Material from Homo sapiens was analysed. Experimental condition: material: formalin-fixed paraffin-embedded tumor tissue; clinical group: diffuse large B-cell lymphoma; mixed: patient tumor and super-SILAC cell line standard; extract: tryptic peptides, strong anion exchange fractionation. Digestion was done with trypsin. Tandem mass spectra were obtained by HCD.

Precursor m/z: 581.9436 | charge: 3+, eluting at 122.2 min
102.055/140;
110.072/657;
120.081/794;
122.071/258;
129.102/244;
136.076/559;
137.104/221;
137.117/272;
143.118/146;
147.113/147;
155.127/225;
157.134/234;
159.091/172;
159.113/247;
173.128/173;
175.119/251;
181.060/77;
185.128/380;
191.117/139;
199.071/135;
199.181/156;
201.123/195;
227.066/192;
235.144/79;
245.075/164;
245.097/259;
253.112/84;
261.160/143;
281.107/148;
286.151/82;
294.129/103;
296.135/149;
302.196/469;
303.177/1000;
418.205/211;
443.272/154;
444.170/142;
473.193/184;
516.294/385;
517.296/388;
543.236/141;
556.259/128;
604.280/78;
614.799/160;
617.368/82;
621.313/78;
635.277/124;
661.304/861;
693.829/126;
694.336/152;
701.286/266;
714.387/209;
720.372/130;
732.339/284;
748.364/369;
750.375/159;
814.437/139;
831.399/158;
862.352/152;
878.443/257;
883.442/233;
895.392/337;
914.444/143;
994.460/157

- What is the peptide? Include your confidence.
  1) EDLSAHLM[+15.9949]VAGWDQR, 99%

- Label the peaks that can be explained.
  175.119 is y1+ | 303.177 is y2+ | 418.205 is y3+ | 604.280 is y4+ | 661.304 is y5+ | 732.339 is y6+ | 831.399 is y7+ | 614.799 is y10++ | 693.829 is y12++ | 750.375 is y13++ | 245.075 is b2+ | 286.151 is y2-NH3+ | 294.129 is y4-NH3++ | 914.444 is y8-CH4SO+ | 227.066 is b2-H2O+ | 635.277 is b6-H2O+ | 748.364 is b7-H2O+ | 895.392 is b8-H2O+ | 994.460 is b9-H2O+ | 102.055 is a1+ | 296.135 is internal-SAH | 110.072 is imm H | 159.091 is imm W | 694.336 is y12++ M+1

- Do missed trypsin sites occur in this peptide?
  No.

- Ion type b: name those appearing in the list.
  b2.

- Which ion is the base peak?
  For m/z 303.177, the assignment is y2+: the last 2 residues (QR), charge 1+.

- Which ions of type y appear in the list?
  y1, y2, y3, y4, y5, y6, y7, y10, y12 and y13.